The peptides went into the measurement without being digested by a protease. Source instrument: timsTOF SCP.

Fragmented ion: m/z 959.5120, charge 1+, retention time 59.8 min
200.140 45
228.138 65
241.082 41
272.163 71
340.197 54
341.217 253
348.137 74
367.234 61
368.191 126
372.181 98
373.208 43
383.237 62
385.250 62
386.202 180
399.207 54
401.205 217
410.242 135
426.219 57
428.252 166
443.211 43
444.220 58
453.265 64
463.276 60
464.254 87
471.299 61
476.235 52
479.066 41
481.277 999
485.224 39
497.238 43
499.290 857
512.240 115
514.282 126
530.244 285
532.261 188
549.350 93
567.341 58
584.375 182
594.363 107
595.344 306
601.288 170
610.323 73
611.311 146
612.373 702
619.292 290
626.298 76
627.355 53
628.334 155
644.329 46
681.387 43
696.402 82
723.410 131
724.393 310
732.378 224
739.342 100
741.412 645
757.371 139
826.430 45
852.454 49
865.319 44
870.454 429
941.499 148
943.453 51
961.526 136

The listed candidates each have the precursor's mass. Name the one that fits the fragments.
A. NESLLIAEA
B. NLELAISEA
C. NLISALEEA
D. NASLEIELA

C
Number of matched b and y ions: 3 for A, 4 for B, 11 for C and 4 for D.

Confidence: 0.99
Peak assignments:
mz,ion
200.140,a2+
228.138,b2+
272.163,int(ISA)
341.217,b3+
348.137,y3+
372.181,int(LEE)
385.250,int(LISA)
401.205,int(SALE)
410.242,b4-H2O+
428.252,b4+
443.211,y4-H2O+
471.299,a5+
481.277,b5-H2O+
499.290,b5+
532.261,y5+
584.375,a6+
594.363,b6-H2O+
595.344,b6-NH3+
601.288,y6-H2O+
612.373,b6+
619.292,y6+
723.410,b7-H2O+
724.393,b7-NH3+
732.378,y7+
741.412,b7+
852.454,b8-H2O+
870.454,b8+
941.499,parent-H2O+